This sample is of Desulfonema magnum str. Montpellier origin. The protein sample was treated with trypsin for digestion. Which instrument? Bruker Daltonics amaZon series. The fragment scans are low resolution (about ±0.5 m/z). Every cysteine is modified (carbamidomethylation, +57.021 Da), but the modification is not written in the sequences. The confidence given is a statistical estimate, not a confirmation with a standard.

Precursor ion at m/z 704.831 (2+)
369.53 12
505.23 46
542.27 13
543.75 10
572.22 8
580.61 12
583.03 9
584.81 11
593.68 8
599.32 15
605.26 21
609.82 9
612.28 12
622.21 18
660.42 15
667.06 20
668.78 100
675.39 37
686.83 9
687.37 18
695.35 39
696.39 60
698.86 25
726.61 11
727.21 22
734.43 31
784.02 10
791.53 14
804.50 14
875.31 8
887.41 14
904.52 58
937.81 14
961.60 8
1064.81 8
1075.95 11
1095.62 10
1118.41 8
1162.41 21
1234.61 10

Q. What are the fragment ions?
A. 505.23 (y4), 605.26 (b6), 675.39 (y6), 695.35 (p-H2O++), 734.43 (b7), 791.53 (b8), 804.50 (y7), 904.52 (b9), 961.60 (b10), 1095.62 (y10), 1234.61 (b12)

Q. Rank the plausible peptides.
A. ALEYGAEGIGLCR
ID confidence: 99%